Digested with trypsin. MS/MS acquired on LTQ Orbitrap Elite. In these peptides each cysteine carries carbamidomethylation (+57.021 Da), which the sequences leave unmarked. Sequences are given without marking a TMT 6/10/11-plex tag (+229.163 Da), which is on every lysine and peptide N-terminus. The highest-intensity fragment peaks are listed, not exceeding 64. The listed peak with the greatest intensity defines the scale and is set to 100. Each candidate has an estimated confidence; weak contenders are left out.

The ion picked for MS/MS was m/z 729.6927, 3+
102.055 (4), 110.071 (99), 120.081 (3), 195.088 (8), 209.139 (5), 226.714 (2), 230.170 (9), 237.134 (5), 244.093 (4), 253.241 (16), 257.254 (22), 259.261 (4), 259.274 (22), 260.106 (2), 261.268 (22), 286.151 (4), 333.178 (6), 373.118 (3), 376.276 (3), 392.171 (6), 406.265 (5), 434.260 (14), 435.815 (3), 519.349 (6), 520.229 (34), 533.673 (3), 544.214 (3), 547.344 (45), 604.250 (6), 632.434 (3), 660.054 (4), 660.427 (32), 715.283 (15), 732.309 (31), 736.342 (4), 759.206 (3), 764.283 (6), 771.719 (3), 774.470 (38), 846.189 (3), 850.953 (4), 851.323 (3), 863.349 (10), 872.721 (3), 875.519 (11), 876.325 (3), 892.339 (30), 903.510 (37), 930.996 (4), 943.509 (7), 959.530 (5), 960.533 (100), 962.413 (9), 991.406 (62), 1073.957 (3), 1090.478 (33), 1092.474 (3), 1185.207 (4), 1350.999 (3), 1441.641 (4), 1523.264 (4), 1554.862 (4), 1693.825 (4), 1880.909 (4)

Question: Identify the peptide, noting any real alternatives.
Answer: GFLLNEGHVVCPDCGRQ (almost certain)

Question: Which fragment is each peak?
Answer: {"y4": 520.229, "y6": 732.309, "y7": 892.339, "y8": 991.406, "y9": 1090.478, "b2": 434.260, "b3": 547.344, "b4": 660.427, "b5": 774.470, "b6": 903.510, "b7": 960.533, "y2-NH3": 286.151, "y6-NH3": 715.283, "b7-NH3": 943.509, "a2": 406.265, "a3": 519.349, "a4": 632.434, "a6": 875.519, "int. GH": 195.088, "int. HV-CO": 209.139, "int. HV": 237.134, "int. NE": 244.093, "int. VC": 260.106, "int. CPD": 373.118, "imm E": 102.055, "imm H": 110.071, "imm F": 120.081, "tag ion": 230.170}

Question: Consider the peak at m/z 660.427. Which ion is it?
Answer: It is b4 at m/z 660.427: the first 4 residues (GFLL), charge 1+.

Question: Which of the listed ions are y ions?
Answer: y4, y6, y7, y8 and y9.